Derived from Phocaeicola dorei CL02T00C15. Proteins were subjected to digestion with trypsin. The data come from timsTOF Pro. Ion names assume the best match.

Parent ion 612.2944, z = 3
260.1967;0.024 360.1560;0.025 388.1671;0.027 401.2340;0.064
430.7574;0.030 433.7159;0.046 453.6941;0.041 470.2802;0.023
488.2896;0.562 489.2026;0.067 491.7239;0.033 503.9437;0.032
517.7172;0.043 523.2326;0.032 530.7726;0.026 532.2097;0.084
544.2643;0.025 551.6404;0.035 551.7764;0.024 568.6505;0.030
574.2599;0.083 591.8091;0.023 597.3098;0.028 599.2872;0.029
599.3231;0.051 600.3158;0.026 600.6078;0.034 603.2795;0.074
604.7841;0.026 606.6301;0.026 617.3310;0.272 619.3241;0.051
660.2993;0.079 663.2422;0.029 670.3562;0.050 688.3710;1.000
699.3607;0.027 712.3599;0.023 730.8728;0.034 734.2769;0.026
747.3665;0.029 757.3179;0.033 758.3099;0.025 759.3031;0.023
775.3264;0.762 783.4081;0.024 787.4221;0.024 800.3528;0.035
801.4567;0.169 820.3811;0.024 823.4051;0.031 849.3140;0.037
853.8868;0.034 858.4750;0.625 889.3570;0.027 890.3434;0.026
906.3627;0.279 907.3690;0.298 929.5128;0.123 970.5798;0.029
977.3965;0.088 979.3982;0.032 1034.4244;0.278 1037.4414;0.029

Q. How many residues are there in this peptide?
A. It has 17 residues.

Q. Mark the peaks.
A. y2 at 260.20, y4 at 488.29, y5 at 617.33, y6 at 688.37, y7 at 801.46, y7(2+) at 401.23, y8 at 858.48, y9 at 929.51, y10(2+) at 530.77, y16(2+) at 853.89, b5 at 603.28, b6 at 660.30, b7 at 775.33, b7(2+) at 388.17, b8 at 906.36, b8(2+) at 453.69, b9 at 977.40, b9(2+) at 489.20, b10 at 1034.42, b10(2+) at 517.72, b11(2+) at 574.26, y4-18 at 470.28, y5-18 at 599.32, y5-17 at 600.32, y6-18 at 670.36, b7-18 at 757.32, b7-17 at 758.31, p-17(3+) at 606.63, int. PDF at 360.16, int. PDFGDM at 663.24, b8 isotope at 907.37

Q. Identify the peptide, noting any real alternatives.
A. KDPDFGDMAGLAEPMLK (confidence 0.99)

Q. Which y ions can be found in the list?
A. y2, y4, y5, y6, y7, y8, y9, y10 and y16.

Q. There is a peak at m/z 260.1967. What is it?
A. m/z 260.1967 corresponds to y2, i.e. the last 2 residues (LK), charge 1+.

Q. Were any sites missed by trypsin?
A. Count: 1. Location: after K1.